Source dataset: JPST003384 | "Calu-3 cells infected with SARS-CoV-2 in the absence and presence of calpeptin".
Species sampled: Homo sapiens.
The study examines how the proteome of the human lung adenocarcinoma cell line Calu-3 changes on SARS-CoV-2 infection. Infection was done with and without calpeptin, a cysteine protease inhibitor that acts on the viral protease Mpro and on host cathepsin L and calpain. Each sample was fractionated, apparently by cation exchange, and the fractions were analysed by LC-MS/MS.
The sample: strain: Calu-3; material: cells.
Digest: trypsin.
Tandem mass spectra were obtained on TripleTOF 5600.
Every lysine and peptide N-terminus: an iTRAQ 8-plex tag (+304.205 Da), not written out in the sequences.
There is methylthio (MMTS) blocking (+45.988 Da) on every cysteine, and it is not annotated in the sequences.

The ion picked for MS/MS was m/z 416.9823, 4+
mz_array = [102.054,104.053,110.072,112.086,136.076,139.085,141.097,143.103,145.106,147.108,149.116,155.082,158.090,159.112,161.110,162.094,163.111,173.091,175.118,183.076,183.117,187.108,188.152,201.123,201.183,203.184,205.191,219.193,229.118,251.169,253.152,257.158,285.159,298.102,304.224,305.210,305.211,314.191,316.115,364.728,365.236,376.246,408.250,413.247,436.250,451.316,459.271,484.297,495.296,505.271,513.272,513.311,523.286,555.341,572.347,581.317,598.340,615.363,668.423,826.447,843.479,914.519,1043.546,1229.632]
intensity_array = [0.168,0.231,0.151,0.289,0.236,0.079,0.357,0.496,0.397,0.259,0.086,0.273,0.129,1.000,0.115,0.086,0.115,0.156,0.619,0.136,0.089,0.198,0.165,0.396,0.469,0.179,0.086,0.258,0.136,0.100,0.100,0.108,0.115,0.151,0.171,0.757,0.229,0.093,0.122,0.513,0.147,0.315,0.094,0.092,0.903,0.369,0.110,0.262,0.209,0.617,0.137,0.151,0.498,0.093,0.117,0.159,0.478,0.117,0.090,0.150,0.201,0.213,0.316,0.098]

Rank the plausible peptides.
#1 MSVEADINGLRR 99%

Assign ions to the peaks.
102.05,immonium E
104.05,immonium M
112.09,immonium R-NH3
158.09,y1-NH3
175.12,y1
251.17,y4++
298.10,EAD-H2O internal
305.21,intact tag
314.19,y2-NH3
316.12,EAD internal
364.73,y6++
436.25,b1
484.30,y4-NH3
495.30,a2
505.27,b2-H2O
513.27,y9-H2O++
523.29,b2
598.34,y5-NH3
615.36,y5
826.45,y7-NH3
843.48,y7
914.52,y8
1043.55,y9

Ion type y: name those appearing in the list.
y1, y4, y5, y6, y7, y8 and y9.